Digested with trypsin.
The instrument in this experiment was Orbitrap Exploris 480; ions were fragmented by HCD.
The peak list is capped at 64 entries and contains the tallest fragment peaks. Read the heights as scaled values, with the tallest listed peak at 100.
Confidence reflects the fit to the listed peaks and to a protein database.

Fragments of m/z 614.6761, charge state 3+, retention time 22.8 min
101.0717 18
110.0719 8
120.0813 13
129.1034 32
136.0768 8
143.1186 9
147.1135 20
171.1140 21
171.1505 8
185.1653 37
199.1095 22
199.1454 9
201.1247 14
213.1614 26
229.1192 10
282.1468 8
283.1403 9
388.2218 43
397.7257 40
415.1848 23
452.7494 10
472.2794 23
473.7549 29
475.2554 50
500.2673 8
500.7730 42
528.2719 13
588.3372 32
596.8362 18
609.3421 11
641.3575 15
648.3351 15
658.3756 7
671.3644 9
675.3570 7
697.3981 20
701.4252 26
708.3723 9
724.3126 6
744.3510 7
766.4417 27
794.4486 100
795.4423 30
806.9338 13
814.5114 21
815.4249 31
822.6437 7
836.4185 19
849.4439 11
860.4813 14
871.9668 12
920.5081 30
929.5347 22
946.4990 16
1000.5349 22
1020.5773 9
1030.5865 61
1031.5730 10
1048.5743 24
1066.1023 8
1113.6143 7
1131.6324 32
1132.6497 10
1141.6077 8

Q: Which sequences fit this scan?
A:
#1 VLWRPNPGQPPQPLDK: 0.99

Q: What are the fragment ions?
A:
mz,ion
101.07,imm Q
129.10,y1-H2O
147.11,y1
185.17,a2
213.16,b2
283.14,internal-PGQ
397.73,y7++
452.75,y8-H2O++
472.28,y4
648.34,internal-PPQPLD
697.40,y6
766.44,b6
794.45,y7
815.42,y14++
871.97,y15++
920.51,b8
1020.58,a9
1048.57,b9

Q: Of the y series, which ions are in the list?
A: y1, y4, y6, y7, y14 and y15.

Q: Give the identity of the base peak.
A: m/z 794.4486, ion y7, the last 7 residues (PPQPLDK), charge 1+.

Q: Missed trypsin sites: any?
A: Zero.

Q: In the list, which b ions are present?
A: b2, b6, b8 and b9.